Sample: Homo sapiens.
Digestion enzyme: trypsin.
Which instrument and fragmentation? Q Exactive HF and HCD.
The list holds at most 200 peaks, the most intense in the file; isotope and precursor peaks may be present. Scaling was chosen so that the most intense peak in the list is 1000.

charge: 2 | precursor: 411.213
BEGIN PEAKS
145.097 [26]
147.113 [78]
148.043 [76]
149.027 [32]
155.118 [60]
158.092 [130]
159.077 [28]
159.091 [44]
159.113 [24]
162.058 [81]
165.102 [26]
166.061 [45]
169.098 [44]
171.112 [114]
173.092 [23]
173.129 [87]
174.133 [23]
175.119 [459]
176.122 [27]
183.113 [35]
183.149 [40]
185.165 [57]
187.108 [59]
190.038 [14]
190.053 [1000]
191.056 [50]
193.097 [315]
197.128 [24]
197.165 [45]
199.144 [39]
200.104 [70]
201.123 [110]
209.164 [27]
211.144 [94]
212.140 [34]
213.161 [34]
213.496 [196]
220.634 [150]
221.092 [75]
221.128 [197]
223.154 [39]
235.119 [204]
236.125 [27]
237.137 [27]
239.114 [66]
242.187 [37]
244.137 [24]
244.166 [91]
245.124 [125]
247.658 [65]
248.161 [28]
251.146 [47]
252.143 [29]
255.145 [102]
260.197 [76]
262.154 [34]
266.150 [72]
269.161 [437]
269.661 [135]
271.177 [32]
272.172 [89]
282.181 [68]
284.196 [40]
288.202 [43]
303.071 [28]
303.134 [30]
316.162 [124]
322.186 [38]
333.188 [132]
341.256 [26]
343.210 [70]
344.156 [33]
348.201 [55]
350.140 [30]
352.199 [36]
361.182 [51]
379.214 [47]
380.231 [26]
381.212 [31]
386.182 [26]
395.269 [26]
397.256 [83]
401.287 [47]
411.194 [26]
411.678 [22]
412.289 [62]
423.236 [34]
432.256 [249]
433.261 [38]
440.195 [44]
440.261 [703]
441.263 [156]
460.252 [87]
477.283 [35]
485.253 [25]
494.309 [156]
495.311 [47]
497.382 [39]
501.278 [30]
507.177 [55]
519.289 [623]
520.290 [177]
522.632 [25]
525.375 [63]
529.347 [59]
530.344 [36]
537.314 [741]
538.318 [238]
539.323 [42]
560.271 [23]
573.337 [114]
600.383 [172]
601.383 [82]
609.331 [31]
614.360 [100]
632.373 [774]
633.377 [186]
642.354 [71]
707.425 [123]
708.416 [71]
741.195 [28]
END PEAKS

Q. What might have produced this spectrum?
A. [Acetyl]-M[Oxidation]LSVASR
P(correct): 99%
Not ruled out: n/a

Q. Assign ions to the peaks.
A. 175.119 y(1); 262.154 y(2); 333.188 y(3); 432.256 y(4); 519.289 y(5); 632.373 y(6); 190.053 b(1); 303.134 b(2); 560.271 b(5); 158.092 y(1)-NH3; 244.137 y(2)-H2O; 245.124 y(2)-NH3; 316.162 y(3)-NH3; 501.278 y(5)-H2O; 614.360 y(6)-H2O; 162.058 a(1); 379.214 precursor-CH4SO²⁺; 176.122 y(1)+i; 191.056 b(1)+i; 433.261 y(4)+i; 520.290 y(5)+i; 633.377 y(6)+i